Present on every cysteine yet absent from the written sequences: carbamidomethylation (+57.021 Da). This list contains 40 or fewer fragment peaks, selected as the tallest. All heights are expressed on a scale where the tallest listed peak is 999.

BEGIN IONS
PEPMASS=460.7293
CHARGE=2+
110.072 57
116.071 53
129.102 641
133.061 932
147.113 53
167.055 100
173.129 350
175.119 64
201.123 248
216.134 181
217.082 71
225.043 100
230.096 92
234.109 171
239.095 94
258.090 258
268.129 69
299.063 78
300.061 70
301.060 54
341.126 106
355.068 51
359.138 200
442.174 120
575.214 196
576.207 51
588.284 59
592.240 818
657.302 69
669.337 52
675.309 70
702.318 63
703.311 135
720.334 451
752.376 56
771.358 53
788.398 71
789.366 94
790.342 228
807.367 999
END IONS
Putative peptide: ISKPCTTN
P(correct): 99%
Molecular formula: C37H65N11O14S
Monoisotopic mass: 919.4433 Da
Share of listed intensity explained: 73%
Backbone bonds with an ion: 5 of 7
Source protein: Chaperonin GroEL (groEL, P58723)
Order not shown by the fragments: P4-T6
Fragment assignments: y1 = 133.061, a2 = 173.129, b2 = 201.123, internal SK = 216.134, y2-NH3 = 217.082, internal PC-CO = 230.096, y2 = 234.109, internal PC = 258.090, internal PCT-H2O = 341.126, internal PCT = 359.138, y5-NH3 = 575.214, y5 = 592.240, b6-H2O = 669.337, y6-H2O = 702.318, y6-NH3 = 703.311, y6 = 720.334, b7 = 788.398, y7-NH3 = 790.342, y7 = 807.367

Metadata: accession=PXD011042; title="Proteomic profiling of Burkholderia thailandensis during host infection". Species in the dataset: Homo sapiens and Burkholderia thailandensis. Sample conditions: extract: total lysate (input); fraction: gel band 10. Peptides were produced with trypsin as the protease. The measurements were made on Q Exactive.